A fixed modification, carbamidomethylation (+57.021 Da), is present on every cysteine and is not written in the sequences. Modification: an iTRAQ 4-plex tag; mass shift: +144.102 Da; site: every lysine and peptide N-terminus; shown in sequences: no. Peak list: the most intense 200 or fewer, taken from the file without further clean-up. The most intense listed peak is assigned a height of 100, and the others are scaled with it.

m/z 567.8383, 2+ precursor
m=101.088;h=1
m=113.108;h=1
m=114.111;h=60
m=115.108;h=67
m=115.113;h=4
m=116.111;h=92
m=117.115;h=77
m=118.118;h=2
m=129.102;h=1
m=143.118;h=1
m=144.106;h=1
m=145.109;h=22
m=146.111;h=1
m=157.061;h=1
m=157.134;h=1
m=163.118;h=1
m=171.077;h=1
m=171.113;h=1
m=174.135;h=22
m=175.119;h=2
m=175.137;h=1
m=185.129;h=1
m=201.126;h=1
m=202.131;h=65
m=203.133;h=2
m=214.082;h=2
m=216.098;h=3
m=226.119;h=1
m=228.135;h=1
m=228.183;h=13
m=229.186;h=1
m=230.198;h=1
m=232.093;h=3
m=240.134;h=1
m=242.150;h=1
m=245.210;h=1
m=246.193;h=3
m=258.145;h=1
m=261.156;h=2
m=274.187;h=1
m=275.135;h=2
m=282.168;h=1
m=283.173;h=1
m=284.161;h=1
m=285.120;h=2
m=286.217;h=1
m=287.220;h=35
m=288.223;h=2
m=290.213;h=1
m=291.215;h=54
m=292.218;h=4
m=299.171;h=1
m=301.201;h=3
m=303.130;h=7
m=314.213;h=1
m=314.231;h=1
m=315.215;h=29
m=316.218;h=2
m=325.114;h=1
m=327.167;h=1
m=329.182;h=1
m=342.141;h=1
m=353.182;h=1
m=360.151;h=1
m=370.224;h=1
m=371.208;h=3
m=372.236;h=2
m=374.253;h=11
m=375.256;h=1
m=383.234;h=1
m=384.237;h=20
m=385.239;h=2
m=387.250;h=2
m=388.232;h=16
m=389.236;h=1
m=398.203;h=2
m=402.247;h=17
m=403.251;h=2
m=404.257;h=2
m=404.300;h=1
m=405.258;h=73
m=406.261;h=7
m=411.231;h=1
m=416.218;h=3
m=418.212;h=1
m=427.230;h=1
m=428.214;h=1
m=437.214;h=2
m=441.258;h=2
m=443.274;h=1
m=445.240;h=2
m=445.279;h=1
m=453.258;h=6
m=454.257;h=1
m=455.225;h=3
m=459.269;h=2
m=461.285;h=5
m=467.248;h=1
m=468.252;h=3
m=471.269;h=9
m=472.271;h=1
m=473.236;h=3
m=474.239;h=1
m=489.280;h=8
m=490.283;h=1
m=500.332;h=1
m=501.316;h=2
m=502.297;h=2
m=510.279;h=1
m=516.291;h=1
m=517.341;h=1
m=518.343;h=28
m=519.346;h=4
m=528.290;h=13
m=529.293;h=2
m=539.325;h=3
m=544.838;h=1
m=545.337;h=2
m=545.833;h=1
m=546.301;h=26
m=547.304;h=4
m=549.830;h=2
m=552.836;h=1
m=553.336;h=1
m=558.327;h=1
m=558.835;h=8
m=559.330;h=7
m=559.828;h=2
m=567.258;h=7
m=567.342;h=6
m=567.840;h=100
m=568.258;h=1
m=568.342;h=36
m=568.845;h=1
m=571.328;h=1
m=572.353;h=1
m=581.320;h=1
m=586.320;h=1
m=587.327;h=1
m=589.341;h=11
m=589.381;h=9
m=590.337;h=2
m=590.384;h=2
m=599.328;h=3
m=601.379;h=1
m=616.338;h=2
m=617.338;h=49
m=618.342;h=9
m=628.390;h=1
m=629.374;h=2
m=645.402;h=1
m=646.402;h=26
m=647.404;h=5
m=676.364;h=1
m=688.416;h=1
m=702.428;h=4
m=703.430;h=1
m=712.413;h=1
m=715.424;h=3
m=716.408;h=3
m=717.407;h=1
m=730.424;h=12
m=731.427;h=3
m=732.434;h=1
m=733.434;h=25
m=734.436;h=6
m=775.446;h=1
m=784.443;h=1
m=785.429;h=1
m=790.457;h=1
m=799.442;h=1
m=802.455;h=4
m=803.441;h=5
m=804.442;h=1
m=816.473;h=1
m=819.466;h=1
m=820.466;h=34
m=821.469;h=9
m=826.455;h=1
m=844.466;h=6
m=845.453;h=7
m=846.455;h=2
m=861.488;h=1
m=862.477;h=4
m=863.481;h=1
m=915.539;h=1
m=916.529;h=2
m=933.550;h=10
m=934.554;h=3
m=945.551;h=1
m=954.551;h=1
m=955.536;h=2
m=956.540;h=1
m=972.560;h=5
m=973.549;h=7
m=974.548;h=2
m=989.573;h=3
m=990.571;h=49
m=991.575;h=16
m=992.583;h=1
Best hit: GLSSGAINK (0.99)
Modified residues: only the fixed ones
Precursor mass error: -2.4 ppm
Observed mass: 1133.662 Da
Residues whose order the peaks leave open: none
Assignments:
| m/z | ion |
|---|---|
| 114.111 | tag reporter |
| 115.108 | tag reporter |
| 115.113 | tag reporter |
| 116.111 | tag reporter |
| 117.115 | tag reporter |
| 118.118 | tag reporter iso1 |
| 145.109 | cleaved tag |
| 146.111 | cleaved tag iso1 |
| 157.134 | int. AI-CO |
| 174.135 | a1 |
| 175.137 | a1 iso1 |
| 185.129 | int. AI |
| 202.131 | b1 |
| 203.133 | b1 iso1 |
| 214.082 | int. SSG-H2O |
| 216.098 | int. SGA |
| 228.135 | int. IN |
| 232.093 | int. SSG |
| 242.150 | int. GAI |
| 274.187 | y1-NH3 |
| 287.220 | a2 |
| 288.223 | a2 iso1 |
| 291.215 | y1 |
| 292.218 | y1 iso1 |
| 299.171 | int. AIN |
| 303.130 | int. SSGA |
| 315.215 | b2 |
| 316.218 | b2 iso1 |
| 329.182 | int. SGAI |
| 374.253 | a3 |
| 375.256 | a3 iso1 |
| 384.237 | b3-H2O |
| 385.239 | b3-H2O iso1 |
| 387.250 | y2-H2O |
| 388.232 | y2-NH3 |
| 389.236 | y2-NH3 iso1 |
| 402.247 | b3 |
| 403.251 | b3 iso1 |
| 405.258 | y2 |
| 406.261 | y2 iso1 |
| 461.285 | a4 |
| 471.269 | b4-H2O |
| 472.271 | b4-H2O iso1 |
| 489.280 | b4 |
| 490.283 | b4 iso1 |
| 500.332 | y3-H2O |
| 501.316 | y3-NH3 |
| 518.343 | y3 |
| 519.346 | y3 iso1 |
| 528.290 | b5-H2O |
| 529.293 | b5-H2O iso1 |
| 546.301 | b5 |
| 547.304 | b5 iso1 |
| 558.835 | p-H2O^2 |
| 567.840 | p^2 |
| 568.342 | p^2 iso1 |
| 568.845 | p^2 iso2 |
| 572.353 | y4-NH3 |
| 589.341 | a6 |
| 589.381 | y4 |
| 590.384 | y4 iso1 |
| 599.328 | b6-H2O |
| 617.338 | b6 |
| 618.342 | b6 iso1 |
| 629.374 | y5-NH3 |
| 646.402 | y5 |
| 647.404 | y5 iso1 |
| 702.428 | a7 |
| 703.430 | a7 iso1 |
| 712.413 | b7-H2O |
| 715.424 | y6-H2O |
| 716.408 | y6-NH3 |
| 717.407 | y6-NH3 iso1 |
| 730.424 | b7 |
| 731.427 | b7 iso1 |
| 732.434 | b7 iso2 |
| 733.434 | y6 |
| 734.436 | y6 iso1 |
| 802.455 | y7-H2O |
| 803.441 | y7-NH3 |
| 804.442 | y7-NH3 iso1 |
| 816.473 | a8 |
| 820.466 | y7 |
| 821.469 | y7 iso1 |
| 826.455 | b8-H2O |
| 844.466 | b8 |
| 915.539 | y8-H2O |
| 916.529 | y8-NH3 |
| 933.550 | y8 |
| 934.554 | y8 iso1 |

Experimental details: Taxon: Mus musculus. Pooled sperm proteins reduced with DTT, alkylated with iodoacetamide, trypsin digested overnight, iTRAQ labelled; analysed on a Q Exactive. Sample details: material: sperm; itraq mix: Cmtm4 knockout and wild type. Protein cleavage by trypsin. The peptides were measured on Q Exactive.